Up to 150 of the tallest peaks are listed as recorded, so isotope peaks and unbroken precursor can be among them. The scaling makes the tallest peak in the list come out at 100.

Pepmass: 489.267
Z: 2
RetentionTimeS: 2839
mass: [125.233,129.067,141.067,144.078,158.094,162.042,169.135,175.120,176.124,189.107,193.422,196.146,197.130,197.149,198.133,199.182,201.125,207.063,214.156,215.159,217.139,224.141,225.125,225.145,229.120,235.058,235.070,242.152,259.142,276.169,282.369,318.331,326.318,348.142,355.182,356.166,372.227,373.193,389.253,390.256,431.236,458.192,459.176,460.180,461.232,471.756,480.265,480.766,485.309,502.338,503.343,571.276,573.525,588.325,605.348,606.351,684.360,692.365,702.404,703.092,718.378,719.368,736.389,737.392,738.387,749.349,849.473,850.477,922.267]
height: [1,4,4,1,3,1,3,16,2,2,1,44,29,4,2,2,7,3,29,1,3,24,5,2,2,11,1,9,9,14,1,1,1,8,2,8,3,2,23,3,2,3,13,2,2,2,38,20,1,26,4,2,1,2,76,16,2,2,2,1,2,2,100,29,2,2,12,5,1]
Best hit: QLMCLLTR
Estimated probability: 0.99
Modifications: none | Residues the ladder does not order: none
Matched peaks:
158.094  y1-NH3
175.120  y1
176.124  y1+i
207.063  int. MC-CO
214.156  a2
215.159  a2+i
224.141  b2-H2O
225.125  b2-NH3
225.145  b2-H2O+i
235.058  int. MC
242.152  b2
259.142  y2-NH3
276.169  y2
348.142  int. LMC
355.182  b3-H2O
356.166  b3-NH3
372.227  y3-NH3
373.193  b3
389.253  y3
390.256  y3+i
431.236  int. CLLT
458.192  b4-H2O
459.176  b4-NH3
460.180  b4-NH3+i
461.232  int. LMCL
480.265  precursor-H2O²⁺
480.766  precursor-H2O²⁺+i
485.309  y4-NH3
502.338  y4
503.343  y4+i
571.276  b5-H2O
588.325  y5-NH3
605.348  y5
606.351  y5+i
684.360  b6-H2O
718.378  y6-H2O
719.368  y6-NH3
736.389  y6
737.392  y6+i
849.473  y7
850.477  y7+i

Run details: Protease: trypsin. Instrument and fragmentation method: Orbitrap Exploris 480, HCD.